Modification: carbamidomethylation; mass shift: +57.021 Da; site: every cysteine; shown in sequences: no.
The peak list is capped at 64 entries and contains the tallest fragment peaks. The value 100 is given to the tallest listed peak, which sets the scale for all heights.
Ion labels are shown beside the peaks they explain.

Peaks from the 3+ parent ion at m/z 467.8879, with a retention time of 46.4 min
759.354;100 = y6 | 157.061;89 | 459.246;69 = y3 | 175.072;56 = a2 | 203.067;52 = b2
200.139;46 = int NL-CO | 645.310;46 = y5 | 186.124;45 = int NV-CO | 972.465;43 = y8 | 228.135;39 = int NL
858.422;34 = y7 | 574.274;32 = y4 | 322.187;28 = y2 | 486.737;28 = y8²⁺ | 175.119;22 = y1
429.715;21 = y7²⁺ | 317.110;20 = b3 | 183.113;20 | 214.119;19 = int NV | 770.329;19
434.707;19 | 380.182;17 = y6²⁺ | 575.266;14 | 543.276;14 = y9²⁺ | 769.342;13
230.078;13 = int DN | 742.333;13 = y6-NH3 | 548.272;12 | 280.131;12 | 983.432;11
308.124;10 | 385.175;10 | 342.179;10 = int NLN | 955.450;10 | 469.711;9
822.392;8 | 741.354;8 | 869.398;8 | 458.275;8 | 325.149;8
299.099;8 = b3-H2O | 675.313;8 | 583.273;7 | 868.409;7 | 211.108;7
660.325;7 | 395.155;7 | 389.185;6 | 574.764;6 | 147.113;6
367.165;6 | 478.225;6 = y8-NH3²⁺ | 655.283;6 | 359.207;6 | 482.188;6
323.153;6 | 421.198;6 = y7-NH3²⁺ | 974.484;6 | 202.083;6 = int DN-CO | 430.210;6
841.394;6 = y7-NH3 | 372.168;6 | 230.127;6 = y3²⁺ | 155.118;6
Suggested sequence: SDNLNVNADHFR
Confidence in the match: very high
Runners-up: nothing close
Mods: none
Elemental formula: C58H88N20O21
Monoisotopic mass: 1400.6433 Da
Precursor mass error: -1.0 ppm
Backbone bonds with an ion: 10 of 11
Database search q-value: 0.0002
Measured neutral mass: 1400.642 Da
Stretches of unproven order: S1-D2

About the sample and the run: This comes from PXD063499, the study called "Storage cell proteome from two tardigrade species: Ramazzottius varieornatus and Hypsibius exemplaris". Organisms in this study: Ramazzottius varieornatus and Hypsibius exemplaris. Storage cells from 100 starved adults per replicate isolated in HBSS, filtered (35 µm), processed with iST kit (lysis, trypsin digestion); nanoLC C18 120 min gradient, Orbitrap Exploris 480 with FAIMS (CV -45/-60), DDA HCD. Sample conditions: material: storage cells; treatment: starved 48 h. Protease used: trypsin. Data were collected with HCD fragmentation on Orbitrap Exploris 480.